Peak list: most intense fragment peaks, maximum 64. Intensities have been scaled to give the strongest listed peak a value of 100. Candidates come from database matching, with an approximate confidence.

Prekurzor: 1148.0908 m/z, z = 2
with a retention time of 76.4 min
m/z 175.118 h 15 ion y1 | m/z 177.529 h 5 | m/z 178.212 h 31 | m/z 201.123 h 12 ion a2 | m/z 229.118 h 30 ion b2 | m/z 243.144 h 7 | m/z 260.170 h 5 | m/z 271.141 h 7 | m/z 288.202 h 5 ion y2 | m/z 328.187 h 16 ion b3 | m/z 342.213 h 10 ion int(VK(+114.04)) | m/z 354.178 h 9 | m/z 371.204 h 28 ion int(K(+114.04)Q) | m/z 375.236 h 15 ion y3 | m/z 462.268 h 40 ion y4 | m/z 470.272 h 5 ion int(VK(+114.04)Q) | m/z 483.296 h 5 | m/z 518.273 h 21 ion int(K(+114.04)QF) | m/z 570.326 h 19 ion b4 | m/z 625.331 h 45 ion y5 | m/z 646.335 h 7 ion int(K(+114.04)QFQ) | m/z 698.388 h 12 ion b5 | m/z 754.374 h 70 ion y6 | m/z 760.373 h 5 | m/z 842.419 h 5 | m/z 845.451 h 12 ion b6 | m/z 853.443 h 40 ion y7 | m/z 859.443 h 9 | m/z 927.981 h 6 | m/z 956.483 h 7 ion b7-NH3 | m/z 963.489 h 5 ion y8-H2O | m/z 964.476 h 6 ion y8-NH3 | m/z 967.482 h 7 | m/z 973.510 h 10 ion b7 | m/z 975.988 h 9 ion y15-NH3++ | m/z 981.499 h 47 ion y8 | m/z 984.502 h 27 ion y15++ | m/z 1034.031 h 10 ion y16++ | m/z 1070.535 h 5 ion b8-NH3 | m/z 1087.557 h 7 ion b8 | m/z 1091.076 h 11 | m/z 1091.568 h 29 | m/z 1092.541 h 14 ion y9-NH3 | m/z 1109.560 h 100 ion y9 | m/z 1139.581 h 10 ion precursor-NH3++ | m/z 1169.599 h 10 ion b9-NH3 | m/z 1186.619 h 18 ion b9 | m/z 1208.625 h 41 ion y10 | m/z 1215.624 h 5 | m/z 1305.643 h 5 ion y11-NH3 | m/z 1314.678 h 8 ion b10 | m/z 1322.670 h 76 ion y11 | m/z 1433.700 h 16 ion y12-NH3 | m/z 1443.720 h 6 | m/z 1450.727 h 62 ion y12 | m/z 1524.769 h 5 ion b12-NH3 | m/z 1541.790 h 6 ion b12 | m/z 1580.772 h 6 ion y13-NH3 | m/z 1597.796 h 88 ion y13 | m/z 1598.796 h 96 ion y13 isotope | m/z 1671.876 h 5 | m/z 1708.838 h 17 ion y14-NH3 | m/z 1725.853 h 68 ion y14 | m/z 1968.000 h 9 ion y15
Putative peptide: DLVK(+114.04)QFQNVQQVEYSSIR (99%)
Modifications: a diglycine remnant of ubiquitin on K4
Monoisotopic mass: 2294.1655 Da
Mass error: +0.7 ppm
Share of listed intensity explained: 88%
Bond coverage: 16 of 17
Source protein: E3 ubiquitin-protein ligase RNF213 (RNF213, Q63HN8)
Protein positions: 4793-4810
Protein's organism: Homo sapiens

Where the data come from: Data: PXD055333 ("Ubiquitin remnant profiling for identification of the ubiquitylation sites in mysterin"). The biological source of the sample is Homo sapiens. Sample conditions: strain: HEK293T; material: cells; genotype: mysterin RING finger and RZ finger mutant (H4014N/H4509A) overexpression; extract: K-ε-GG ubiquitin remnant peptide enrichment. Proteins were digested with trypsin. The measurements used Orbitrap Fusion Lumos as the mass spectrometer and HCD for fragmentation.